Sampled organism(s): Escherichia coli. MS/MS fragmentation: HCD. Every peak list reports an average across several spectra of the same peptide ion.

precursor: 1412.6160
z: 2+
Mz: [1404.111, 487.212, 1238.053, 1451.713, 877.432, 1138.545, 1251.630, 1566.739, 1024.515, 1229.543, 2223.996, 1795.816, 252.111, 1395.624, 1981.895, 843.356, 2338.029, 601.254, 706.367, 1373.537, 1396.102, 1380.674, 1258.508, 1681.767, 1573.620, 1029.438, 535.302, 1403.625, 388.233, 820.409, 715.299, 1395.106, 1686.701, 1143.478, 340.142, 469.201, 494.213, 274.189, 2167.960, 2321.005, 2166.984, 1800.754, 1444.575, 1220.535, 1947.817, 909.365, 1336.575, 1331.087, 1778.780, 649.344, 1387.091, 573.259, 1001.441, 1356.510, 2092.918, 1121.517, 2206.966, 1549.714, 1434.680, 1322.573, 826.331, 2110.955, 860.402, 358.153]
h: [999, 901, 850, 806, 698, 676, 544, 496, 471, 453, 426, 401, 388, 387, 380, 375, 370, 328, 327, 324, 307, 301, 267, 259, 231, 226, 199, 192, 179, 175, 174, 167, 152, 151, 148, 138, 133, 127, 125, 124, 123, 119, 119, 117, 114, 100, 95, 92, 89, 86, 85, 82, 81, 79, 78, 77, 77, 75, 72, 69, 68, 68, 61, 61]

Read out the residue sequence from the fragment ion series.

Precursor (2+) at m/z 1412.6160: neutral mass 2823.217 Da.

y-ion ladder, read starting at the C-terminus, from H2O plus a proton (19.018):
y2 274.189: +255.171 = a gap that may be R + V (this step gives no order)
y3 388.233: +114.044 = N
y4 535.302: +147.069 = F
y5 649.344: +114.042 = N
y6 706.367: +57.023 = G
y7 820.409: +114.042 = N
y8 877.432: +57.023 = G
y10 1138.545: +261.113 = a gap that may be F + N (this step gives no order)
y11 1251.630: +113.085 = L/I
y12 1380.674: +129.044 = E
y13 1451.713: +71.039 = A
y14 1566.739: +115.026 = D
y15 1681.767: +115.028 = D
y16 1795.816: +114.049 = N
y17 1981.895: +186.079 = W
y19 2166.984: +185.089 = a gap that may be A + N, or G + Q (this step gives no order)
y20 2223.996: +57.012 = G
y21 2338.029: +114.033 = N
From: last y ion; to: whole peptide (MH+); difference: 486.20 = residues not identified by this step

b series, N-terminal residue first, counted from a proton (1.007):
b? 487.212: +486.205 = residues not identified by this step
b? 601.254: +114.042 = N
b? 715.299: +114.045 = a gap consistent with N, or G + G
b? 843.356: +128.057 = Q
b? 1029.438: +186.082 = W
b? 1143.478: +114.040 = N
b? 1258.508: +115.030 = D
b? 1373.537: +115.029 = D
b? 1444.575: +71.038 = A
b? 1573.620: +129.045 = E
b? 1686.701: +113.081 = L/I
b? 1800.754: +114.053 = N
b? 1947.817: +147.063 = F

Across the two ladders, b 715.299 to the complement of y 2166.984: 57.05 = G

Together the steps give [486.205]NGGQWNDDAELNFGNGNFN[255.171], with each open stretch written as its mass. L stands for leucine or isoleucine, which have the same mass.

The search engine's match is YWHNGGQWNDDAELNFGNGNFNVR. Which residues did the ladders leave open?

486.205 Da is YWH, whose residues add up to 486.202.
255.171 Da is VR, whose residues add up to 255.170.
The whole peptide comes to 2823.217 Da, against 2823.217 measured.

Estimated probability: 99%
Labelled peaks:
252.11,int. HN
274.19,y2
388.23,y3
469.20,b3-H2O
487.21,b3
535.30,y4
573.26,a4
601.25,b4
649.34,y5
706.37,y6
715.30,b6
820.41,y7
826.33,b7-NH3
843.36,b7
860.40,y8-NH3
877.43,y8
1001.44,a8
1029.44,b8
1121.52,y10-NH3
1138.55,y10
1143.48,b9
1229.54,y22-NH3 2+
1238.05,y22 2+
1251.63,y11
1258.51,b10
1322.57,y23-NH3 2+
1331.09,y23 2+
1356.51,b11-NH3
1373.54,b11
1380.67,y12
1403.63,precursor-H2O 2+
1404.11,precursor-NH3 2+
1434.68,y13-NH3
1444.58,b12
1451.71,y13
1549.71,y14-NH3
1566.74,y14
1573.62,b13
1681.77,y15
1686.70,b14
1778.78,y16-NH3
1795.82,y16
1800.75,b15
1947.82,b16
1981.90,y17
2092.92,y18-NH3
2166.98,y19
2167.96,y19 isotope
2206.97,y20-NH3
2224.00,y20
2321.01,y21-NH3
2338.03,y21